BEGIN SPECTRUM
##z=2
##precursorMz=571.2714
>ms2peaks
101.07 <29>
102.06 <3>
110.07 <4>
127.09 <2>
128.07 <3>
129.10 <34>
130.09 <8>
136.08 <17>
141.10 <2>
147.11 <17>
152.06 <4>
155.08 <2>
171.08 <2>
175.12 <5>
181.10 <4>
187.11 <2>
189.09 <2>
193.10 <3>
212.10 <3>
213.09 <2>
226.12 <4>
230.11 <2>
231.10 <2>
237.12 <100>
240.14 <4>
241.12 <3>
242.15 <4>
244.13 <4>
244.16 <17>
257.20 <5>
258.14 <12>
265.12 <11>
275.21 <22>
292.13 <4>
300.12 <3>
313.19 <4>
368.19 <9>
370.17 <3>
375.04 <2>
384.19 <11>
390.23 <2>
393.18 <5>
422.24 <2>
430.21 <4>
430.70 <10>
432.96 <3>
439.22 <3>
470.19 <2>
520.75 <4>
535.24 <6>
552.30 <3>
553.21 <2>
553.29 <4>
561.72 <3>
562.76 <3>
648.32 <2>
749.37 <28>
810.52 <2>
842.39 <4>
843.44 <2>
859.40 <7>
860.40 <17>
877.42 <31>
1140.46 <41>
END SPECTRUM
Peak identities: y1+ = 147.11; y2+ = 275.21; y3+ = 390.23; y5+ = 648.32; y6+ = 749.37; y7+ = 877.42; y7++ = 439.22; y8++ = 520.75; b2+ = 265.12; b3+ = 393.18; y1-H2O+ = 129.10; y1-NH3+ = 130.09; y2-H2O+ = 257.20; y7-H2O+ = 859.40; y7-NH3+ = 860.40; y7-H2O++ = 430.21; y7-NH3++ = 430.70; a2+ = 237.12; QT-H2O internal = 212.10; TE-H2O internal = 213.09; QT internal = 230.11; TE internal = 231.10; DK internal = 244.13; YQ internal = 292.13; Imm-Q = 101.07; Imm-E = 102.06; Imm-Y = 136.08
Assignment: TYQTEEDKK, confident
Explained intensity: 67%
Bond coverage: 7 of 8
Residues whose order the peaks leave open: none

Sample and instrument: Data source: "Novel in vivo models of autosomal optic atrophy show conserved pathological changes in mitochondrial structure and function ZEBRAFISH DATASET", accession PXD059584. The biological source of the sample is Danio rerio. Sample details: material: larval heads. Proteolytic enzyme: trypsin. The instrument in this experiment was Q Exactive. The peak lists were processed by MaxQuant, which moves fragments of known charge to their 1+ m/z.